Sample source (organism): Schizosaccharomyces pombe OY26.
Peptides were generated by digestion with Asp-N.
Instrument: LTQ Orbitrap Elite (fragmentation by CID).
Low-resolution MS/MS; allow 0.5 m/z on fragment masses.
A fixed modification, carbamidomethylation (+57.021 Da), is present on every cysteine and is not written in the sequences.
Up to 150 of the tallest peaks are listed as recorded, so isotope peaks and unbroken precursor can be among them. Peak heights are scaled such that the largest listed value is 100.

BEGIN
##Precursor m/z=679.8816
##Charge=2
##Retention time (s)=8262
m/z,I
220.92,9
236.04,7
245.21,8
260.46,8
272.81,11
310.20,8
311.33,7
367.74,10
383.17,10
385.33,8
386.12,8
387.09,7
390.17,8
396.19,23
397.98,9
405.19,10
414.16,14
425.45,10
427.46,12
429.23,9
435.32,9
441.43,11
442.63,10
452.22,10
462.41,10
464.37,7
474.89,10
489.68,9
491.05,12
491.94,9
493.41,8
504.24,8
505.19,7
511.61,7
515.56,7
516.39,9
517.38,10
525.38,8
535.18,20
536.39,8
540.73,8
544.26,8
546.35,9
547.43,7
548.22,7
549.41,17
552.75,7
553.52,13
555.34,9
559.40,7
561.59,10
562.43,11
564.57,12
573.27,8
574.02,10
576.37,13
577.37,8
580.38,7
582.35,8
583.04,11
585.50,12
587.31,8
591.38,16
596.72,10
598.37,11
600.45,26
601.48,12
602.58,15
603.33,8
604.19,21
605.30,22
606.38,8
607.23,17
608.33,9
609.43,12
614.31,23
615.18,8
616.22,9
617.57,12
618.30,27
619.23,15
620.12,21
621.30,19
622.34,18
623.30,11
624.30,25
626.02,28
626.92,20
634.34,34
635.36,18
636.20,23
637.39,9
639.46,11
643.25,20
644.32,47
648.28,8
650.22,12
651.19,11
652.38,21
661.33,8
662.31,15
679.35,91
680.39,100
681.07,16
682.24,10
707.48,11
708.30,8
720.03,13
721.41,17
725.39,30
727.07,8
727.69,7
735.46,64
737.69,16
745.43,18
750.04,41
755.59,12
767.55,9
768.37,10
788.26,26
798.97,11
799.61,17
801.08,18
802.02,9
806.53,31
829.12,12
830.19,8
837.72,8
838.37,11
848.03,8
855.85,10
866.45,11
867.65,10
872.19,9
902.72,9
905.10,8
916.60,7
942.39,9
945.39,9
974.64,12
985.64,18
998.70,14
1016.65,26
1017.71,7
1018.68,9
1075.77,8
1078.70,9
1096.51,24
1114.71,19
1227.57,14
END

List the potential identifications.
DLNPIATLFELL
P(correct): 99%
Runners-up: none

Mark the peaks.
y2	245.21
b6	624.30
y5	634.34
y5 M+1	635.36
b7	725.39
y6	735.46
y7	806.53
b9	985.64
y9	1016.65
y9 M+1	1017.71